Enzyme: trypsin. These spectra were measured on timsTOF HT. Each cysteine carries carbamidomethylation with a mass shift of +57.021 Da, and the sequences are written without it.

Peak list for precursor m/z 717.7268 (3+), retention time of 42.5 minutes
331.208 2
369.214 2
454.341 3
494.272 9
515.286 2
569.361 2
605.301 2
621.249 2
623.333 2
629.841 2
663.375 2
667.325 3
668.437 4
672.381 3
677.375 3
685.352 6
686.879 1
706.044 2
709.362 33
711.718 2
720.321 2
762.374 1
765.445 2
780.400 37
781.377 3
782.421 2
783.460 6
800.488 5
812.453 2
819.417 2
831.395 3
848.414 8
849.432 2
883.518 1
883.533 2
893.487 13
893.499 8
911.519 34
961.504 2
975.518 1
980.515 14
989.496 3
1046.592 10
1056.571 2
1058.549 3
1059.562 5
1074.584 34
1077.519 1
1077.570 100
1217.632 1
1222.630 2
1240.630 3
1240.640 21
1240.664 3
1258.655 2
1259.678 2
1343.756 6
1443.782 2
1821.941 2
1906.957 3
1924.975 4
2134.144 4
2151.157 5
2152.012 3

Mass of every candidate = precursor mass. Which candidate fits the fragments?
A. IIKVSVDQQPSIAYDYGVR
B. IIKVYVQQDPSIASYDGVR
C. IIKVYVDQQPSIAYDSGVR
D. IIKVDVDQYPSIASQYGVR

Candidate D, IIKVDVDQYPSIASQYGVR.

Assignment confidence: 99%
Assigned peaks:
ion	m/z
y3	331.208
int(PSIA)	369.214
b4	454.341
y4	494.272
b5	569.361
y5-NH3	605.301
b11 2+	629.841
b6	668.437
b12-H2O 2+	677.375
y6	709.362
prec-H2O 3+	711.718
b7-H2O	765.445
y7	780.400
b7	783.460
y8	893.487
b8	911.519
y9	980.515
a9	1046.592
b9-H2O	1056.571
y10-H2O	1059.562
b9	1074.584
y10	1077.570
y11-H2O	1222.630
y11	1240.630
b11-H2O	1240.664
b11	1258.655
y17-H2O	1906.957
y17	1924.975